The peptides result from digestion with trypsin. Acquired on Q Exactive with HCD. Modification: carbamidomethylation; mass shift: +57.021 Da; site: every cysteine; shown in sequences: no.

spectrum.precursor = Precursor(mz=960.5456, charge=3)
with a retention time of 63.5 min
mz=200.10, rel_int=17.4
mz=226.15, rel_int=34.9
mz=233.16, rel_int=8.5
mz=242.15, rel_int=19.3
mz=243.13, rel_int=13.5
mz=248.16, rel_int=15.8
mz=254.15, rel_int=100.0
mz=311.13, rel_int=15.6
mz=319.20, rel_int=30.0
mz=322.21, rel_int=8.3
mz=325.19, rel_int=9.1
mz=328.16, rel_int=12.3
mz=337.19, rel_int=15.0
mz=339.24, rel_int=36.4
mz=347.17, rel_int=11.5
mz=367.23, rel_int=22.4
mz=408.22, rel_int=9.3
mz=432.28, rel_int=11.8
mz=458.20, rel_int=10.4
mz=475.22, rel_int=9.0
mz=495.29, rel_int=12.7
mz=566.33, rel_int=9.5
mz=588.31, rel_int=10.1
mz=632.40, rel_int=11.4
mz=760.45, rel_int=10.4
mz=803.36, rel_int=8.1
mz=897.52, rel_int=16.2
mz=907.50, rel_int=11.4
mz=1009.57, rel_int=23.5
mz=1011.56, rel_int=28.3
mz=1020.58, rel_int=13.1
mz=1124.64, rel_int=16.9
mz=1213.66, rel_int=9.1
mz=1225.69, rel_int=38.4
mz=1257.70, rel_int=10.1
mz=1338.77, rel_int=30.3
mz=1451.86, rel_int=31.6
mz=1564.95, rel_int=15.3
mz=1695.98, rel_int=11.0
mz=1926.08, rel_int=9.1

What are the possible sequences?
GPVIQAQFIETMILLTINHQSLIATK
How sure: 90%
Other possibilities: -

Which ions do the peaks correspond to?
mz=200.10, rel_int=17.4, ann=internal QA
mz=226.15, rel_int=34.9, ann=a3
mz=233.16, rel_int=8.5, ann=unassigned
mz=242.15, rel_int=19.3, ann=internal IQ
mz=243.13, rel_int=13.5, ann=internal IE
mz=248.16, rel_int=15.8, ann=y2
mz=254.15, rel_int=100.0, ann=b3
mz=311.13, rel_int=15.6, ann=unassigned
mz=319.20, rel_int=30.0, ann=y3
mz=322.21, rel_int=8.3, ann=unassigned
mz=325.19, rel_int=9.1, ann=unassigned
mz=328.16, rel_int=12.3, ann=internal QAQ
mz=337.19, rel_int=15.0, ann=unassigned
mz=339.24, rel_int=36.4, ann=a4
mz=347.17, rel_int=11.5, ann=internal AQF
mz=367.23, rel_int=22.4, ann=b4
mz=408.22, rel_int=9.3, ann=unassigned
mz=432.28, rel_int=11.8, ann=y4
mz=458.20, rel_int=10.4, ann=unassigned
mz=475.22, rel_int=9.0, ann=internal IETM
mz=495.29, rel_int=12.7, ann=b5
mz=566.33, rel_int=9.5, ann=b6
mz=588.31, rel_int=10.1, ann=unassigned
mz=632.40, rel_int=11.4, ann=y6
mz=760.45, rel_int=10.4, ann=y7
mz=803.36, rel_int=8.1, ann=unassigned
mz=897.52, rel_int=16.2, ann=y8
mz=907.50, rel_int=11.4, ann=unassigned
mz=1009.57, rel_int=23.5, ann=unassigned
mz=1011.56, rel_int=28.3, ann=y9
mz=1020.58, rel_int=13.1, ann=unassigned
mz=1124.64, rel_int=16.9, ann=y10
mz=1213.66, rel_int=9.1, ann=unassigned
mz=1225.69, rel_int=38.4, ann=y11
mz=1257.70, rel_int=10.1, ann=unassigned
mz=1338.77, rel_int=30.3, ann=y12
mz=1451.86, rel_int=31.6, ann=y13
mz=1564.95, rel_int=15.3, ann=y14
mz=1695.98, rel_int=11.0, ann=y15
mz=1926.08, rel_int=9.1, ann=y17